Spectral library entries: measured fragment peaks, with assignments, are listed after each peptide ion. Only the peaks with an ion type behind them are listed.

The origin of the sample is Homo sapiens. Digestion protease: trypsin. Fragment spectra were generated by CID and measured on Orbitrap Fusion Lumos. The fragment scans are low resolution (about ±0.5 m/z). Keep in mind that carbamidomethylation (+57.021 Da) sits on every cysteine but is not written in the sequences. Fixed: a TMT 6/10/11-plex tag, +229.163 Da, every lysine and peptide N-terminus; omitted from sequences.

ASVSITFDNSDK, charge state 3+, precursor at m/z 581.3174
> peak(346.7, 558) y4++
> peak(376.4, 4846) y1
> peak(377.4, 828) y1 isotope
> peak(385.8, 2095) b6-H2O++
> peak(395.0, 4021) b6++
> peak(404.3, 524) y5++
> peak(459.4, 7290) a3 or b7-H2O++
> peak(468.6, 1729) b7++
> peak(477.9, 2471) y6++
> peak(487.3, 567) b3
> peak(491.3, 5820) y2
> peak(492.3, 360) y2 isotope
> peak(525.8, 1080) b8++
> peak(528.4, 1335) y7++
> peak(556.4, 405) b4-H2O
> peak(560.3, 1746) y3-H2O
> peak(561.3, 273) y3-H2O isotope
> peak(574.4, 640) b4
> peak(617.4, 1377) b10-H2O++
> peak(626.5, 10000) b10++
> peak(674.5, 1130) y4-H2O
> peak(684.1, 563) b11++
> peak(687.5, 5293) b5
> peak(688.4, 545) b5 isotope
> peak(692.4, 1564) y4
> peak(770.5, 1587) b6-H2O
> peak(771.5, 250) b6-H2O isotope
> peak(788.6, 4084) b6
> peak(790.4, 2468) y5-NH3
> peak(807.5, 1979) y5
> peak(935.6, 1606) b7
> peak(937.5, 588) y6-NH3
> peak(954.6, 451) y6
> peak(1050.6, 1411) b8
Chance of being right: 99%